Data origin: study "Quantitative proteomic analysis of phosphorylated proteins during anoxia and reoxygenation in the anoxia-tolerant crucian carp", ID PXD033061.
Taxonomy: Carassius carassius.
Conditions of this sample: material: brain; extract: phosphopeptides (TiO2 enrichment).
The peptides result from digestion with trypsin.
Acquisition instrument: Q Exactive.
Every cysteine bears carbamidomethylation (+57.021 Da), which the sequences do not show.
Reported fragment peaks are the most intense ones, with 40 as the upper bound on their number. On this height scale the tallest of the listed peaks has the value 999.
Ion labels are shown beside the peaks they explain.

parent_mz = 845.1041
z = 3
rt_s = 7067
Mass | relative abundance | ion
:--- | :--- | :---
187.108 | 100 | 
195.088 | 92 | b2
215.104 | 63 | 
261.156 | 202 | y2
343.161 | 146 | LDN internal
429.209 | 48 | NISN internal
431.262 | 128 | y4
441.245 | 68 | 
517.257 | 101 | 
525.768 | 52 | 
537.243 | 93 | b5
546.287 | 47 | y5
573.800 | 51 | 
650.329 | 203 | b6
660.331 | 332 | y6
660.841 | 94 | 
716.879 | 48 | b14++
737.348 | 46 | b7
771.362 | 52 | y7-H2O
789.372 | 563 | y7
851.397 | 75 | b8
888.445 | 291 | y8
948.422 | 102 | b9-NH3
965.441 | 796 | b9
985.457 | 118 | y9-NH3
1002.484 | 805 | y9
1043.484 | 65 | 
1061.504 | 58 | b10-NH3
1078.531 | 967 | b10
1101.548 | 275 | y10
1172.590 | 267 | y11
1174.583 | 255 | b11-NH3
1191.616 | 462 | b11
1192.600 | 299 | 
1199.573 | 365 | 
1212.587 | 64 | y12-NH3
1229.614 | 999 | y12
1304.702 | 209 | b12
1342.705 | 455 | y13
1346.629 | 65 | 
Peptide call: GHLDNISNNLLIGAVNVENDAVNK - near certain, 99%
Molecular formula: C107H177N33O38
Calculated mass: 2532.2932 Da
Matched intensity: 86%
Backbone bonds with an ion: 18 of 23
Precursor neutral mass: 2532.290 Da
Order not shown by the fragments: G1-H2, L3-N5, A21-V22, N23-K24